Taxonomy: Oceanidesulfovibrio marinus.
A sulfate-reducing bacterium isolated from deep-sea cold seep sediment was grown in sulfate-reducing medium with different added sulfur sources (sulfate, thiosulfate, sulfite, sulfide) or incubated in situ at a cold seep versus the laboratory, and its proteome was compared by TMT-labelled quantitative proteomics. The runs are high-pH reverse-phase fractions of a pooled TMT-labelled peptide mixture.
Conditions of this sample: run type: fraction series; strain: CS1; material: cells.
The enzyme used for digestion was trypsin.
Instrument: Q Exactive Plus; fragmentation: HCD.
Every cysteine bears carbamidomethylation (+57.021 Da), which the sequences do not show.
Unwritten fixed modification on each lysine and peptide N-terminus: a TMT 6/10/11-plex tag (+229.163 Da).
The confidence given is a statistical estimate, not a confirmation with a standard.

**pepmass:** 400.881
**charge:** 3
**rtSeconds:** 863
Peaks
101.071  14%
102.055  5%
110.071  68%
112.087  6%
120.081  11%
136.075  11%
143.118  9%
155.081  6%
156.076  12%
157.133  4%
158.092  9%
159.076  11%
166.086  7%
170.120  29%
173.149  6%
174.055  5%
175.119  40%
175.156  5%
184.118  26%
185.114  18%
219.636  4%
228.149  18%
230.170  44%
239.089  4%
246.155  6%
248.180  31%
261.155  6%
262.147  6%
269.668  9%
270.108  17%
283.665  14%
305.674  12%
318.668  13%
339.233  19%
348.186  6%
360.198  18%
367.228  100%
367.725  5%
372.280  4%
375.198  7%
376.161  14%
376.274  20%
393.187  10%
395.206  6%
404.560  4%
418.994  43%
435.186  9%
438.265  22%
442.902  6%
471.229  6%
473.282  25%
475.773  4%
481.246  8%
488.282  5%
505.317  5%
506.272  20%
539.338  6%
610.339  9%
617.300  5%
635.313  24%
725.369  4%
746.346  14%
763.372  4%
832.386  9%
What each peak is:
m/z 101.07: immonium Q
m/z 102.06: immonium E
m/z 110.07: immonium H
m/z 112.09: immonium R-NH3
m/z 158.09: y1-NH3
m/z 175.12: y1
m/z 184.12: b1^2+
m/z 219.64: b2^2+
m/z 230.17: tag ion
m/z 283.67: b3^2+
m/z 339.23: a1
m/z 348.19: b4^2+
m/z 367.23: b1
m/z 376.16: y2-NH3
m/z 393.19: y2
m/z 395.21: p-NH3^3+
m/z 438.27: b2
m/z 506.27: y3
m/z 617.30: y4-H2O
m/z 635.31: y4
m/z 746.35: y5-NH3
m/z 763.37: y5
Top candidate: HAQELW(diox)R (confidence 0.90)
Monoisotopic mass: 1199.6250 Da
Matched intensity: 51%
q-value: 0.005
Protein match: 4Fe-4S dicluster domain-containing protein (DQK91_16385, A0A6P1ZD44)
Location: 59-65
Measured neutral mass: 1199.621 Da
Residues the ladder does not order: none